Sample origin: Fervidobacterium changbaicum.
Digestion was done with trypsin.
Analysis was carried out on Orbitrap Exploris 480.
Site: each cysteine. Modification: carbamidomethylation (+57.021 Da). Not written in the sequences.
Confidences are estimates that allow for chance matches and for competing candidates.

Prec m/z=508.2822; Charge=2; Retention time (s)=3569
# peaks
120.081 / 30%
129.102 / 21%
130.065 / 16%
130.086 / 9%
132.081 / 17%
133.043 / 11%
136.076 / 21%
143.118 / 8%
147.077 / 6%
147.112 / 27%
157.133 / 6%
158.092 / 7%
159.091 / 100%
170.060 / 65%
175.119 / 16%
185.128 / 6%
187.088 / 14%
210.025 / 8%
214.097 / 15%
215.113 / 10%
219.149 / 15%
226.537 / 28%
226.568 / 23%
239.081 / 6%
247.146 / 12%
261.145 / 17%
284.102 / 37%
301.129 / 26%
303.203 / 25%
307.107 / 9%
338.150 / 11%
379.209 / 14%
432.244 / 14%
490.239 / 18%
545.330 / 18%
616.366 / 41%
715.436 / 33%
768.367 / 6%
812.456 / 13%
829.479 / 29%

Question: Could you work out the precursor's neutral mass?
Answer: That works out to 1014.550 Da: (m/z − 1.00728) × 2.

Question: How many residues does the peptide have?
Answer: 9 residues.

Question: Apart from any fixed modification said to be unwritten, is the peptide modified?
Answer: No.

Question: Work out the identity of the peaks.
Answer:
- 159.091: imm W
- 616.366: y(6)
- 284.102: b(2)-NH3
- 715.436: y(7)
- 829.479: y(8)
- 147.112: y(1)
- 301.129: b(2)
- 303.203: y(3)
- 129.102: y(1)-H2O
- 545.330: y(5)
- 432.244: y(4)
- 812.456: y(8)-NH3
- 130.086: y(1)-NH3
- 185.128: internal-AL
- 157.133: internal-AL-CO

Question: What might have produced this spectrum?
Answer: WNVALEGVK (prob. 99%)